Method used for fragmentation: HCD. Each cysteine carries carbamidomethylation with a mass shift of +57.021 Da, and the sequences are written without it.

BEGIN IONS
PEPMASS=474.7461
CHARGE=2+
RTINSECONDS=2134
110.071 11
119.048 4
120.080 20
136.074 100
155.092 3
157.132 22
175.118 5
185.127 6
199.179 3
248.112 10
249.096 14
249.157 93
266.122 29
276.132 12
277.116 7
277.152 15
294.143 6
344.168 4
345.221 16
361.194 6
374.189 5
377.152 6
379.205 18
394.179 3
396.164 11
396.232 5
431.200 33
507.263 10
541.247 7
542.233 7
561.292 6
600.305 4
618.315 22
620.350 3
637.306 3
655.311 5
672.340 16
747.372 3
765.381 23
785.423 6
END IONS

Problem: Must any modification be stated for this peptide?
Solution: No, none.

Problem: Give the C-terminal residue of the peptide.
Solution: Phenylalanine, F.

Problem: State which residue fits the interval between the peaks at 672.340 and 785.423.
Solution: The residue matching the gap of 113.083 is leucine or isoleucine (L/I), residue mass 113.084.

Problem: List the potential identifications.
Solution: YLLQHQF (95%)

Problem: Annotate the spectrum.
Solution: 110.071 [immonium H], 120.080 [immonium F], 136.074 [immonium Y], 249.157 [a2], 266.122 [internal QH], 276.132 [y2-H2O], 277.116 [y2-NH3], 277.152 [b2], 294.143 [y2], 379.205 [internal LQH], 394.179 [internal QHQ], 431.200 [y3], 507.263 [internal LQHQ], 541.247 [y4-H2O], 542.233 [y4-NH3], 655.311 [y5-NH3], 672.340 [y5], 785.423 [y6]